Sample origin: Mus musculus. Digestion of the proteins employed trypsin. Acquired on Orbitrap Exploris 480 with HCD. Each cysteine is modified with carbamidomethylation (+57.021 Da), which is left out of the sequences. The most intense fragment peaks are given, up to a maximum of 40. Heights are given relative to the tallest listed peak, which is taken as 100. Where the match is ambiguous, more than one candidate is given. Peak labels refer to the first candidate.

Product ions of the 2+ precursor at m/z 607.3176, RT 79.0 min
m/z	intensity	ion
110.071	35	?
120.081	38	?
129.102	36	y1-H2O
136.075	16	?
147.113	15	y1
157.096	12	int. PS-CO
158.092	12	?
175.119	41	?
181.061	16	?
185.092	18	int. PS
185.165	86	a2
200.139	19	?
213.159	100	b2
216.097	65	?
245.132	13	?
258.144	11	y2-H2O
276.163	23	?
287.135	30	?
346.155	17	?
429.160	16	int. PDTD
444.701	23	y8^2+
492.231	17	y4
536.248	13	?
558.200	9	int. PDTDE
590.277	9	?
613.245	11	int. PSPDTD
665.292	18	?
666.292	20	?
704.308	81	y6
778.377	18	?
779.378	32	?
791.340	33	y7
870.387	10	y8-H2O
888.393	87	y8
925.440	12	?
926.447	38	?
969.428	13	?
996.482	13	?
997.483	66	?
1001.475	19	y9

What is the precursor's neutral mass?
The calculation (m/z − 1.00728) × 2 returns 1212.621 Da.

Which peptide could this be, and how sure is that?
LVLPSPDTDEK
Posterior probability: 99%

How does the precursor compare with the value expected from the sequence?
m/z calculated: 607.3192. Resulting error: -2.6 ppm.

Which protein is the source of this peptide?
Stalled ribosome sensor GCN1 (Gcn1, E9PVA8), residues 1111 to 1121.

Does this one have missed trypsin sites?
No missed sites.